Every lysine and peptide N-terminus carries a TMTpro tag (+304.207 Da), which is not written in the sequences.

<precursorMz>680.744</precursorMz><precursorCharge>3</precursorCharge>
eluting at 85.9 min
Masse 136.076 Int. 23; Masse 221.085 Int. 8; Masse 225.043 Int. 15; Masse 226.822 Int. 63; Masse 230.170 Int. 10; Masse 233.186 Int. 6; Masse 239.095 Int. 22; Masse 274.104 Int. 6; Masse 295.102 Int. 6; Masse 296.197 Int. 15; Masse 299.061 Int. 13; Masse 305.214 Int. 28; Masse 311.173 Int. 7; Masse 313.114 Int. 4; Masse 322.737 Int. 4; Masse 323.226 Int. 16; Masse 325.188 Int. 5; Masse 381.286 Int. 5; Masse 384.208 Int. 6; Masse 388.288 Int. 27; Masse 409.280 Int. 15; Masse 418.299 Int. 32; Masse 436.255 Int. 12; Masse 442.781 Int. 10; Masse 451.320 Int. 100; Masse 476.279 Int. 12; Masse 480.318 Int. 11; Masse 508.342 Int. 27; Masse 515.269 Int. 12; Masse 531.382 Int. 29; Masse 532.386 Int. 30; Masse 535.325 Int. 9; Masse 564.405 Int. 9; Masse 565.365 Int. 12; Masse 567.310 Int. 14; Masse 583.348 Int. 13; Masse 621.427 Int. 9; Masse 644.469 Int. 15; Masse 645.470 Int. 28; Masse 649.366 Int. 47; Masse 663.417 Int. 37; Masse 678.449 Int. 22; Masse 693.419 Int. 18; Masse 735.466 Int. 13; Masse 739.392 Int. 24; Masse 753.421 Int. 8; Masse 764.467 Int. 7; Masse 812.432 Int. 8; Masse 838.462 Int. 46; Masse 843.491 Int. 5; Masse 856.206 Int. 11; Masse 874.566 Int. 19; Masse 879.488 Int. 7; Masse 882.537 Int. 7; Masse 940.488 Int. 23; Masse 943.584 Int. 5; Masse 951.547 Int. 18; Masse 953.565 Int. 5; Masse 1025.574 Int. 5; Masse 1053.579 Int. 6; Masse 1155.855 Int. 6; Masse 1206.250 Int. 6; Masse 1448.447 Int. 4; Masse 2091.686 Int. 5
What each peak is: 451.320 [y1 +K], 564.405 [y2 +L], 678.449 [y3 +N], 874.566 [y5 +PV], 436.255 [b1 +M], 535.325 [b2 +V], 649.366 [b3 +N], 812.432 [b4 +Y], 940.488 [b5 +Q], 1053.579 [b6 +L], 1025.574 [a6], 311.173 [internal PVN], 136.076 [imm Y], 305.214 [cleaved tag]
Ranked matches:
- MVNYQLIPVNLK - very high, 99%
PTMs: only the fixed ones; Chemical formula: C82[13C]14H160N18[15N]4O23S; Theoretical neutral mass: 2039.2098 Da; Measured neutral mass: 2039.210 Da; Residues the ladder does not order: P8-V9

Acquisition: Proteolysis was carried out with trypsin. For these measurements the instrument was Orbitrap Fusion Lumos.